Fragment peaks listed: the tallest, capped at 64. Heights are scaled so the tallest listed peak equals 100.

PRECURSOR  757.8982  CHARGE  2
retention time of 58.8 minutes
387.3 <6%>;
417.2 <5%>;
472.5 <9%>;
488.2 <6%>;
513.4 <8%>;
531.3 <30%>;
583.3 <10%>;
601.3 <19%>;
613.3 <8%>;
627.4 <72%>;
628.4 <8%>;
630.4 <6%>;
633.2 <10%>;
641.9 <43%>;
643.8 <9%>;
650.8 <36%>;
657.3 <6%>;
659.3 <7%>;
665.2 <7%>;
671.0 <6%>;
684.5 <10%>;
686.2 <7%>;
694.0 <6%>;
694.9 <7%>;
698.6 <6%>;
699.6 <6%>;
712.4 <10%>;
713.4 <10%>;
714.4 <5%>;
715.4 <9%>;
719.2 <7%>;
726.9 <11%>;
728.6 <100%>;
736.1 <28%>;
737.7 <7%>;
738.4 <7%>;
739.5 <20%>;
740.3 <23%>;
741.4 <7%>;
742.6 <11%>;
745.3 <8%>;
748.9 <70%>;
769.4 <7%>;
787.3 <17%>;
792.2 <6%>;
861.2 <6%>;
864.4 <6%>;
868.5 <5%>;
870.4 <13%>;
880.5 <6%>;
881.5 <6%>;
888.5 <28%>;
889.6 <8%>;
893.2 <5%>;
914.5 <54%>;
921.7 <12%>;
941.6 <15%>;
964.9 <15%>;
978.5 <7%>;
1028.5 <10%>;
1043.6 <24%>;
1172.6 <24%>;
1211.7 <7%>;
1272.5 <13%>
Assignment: TLQEEWTPLLER, 99%
Modified residues: none | Calculated monoisotopic mass: 1513.7777 Da | Intensity explained: 56% | From protein: Pyruvate dehydrogenase (BAE27_12445, A0A1E7YKI3)
Fragment annotation: 417.2 (y3), 583.3 (b5-H2O), 601.3 (b5), 627.4 (y5), 628.4 (y5 isotope), 641.9 (y10-H2O^2+), 650.8 (y10^2+), 728.6 (y6), 748.9 (parent-H2O^2+), 769.4 (b6-H2O), 787.3 (b6), 870.4 (b7-H2O), 888.5 (b7), 889.6 (b7 isotope), 914.5 (y7), 1043.6 (y8), 1172.6 (y9), 1211.7 (b10)

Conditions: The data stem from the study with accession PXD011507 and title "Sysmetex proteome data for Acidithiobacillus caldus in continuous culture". The sample comes from Acidithiobacillus caldus. Sample conditions: strain: DSM 8584; genome: GCF_000175575.2; setting: axenic continuous culture, 38 °C; medium: Mackintosh basal salt medium with 5 mM potassium tetrathionate, pH 2.0. Cleaved with trypsin. The instrument in this experiment was LTQ Orbitrap Elite; ions were fragmented by CID. MS2 resolution: low (0.5 m/z tolerance).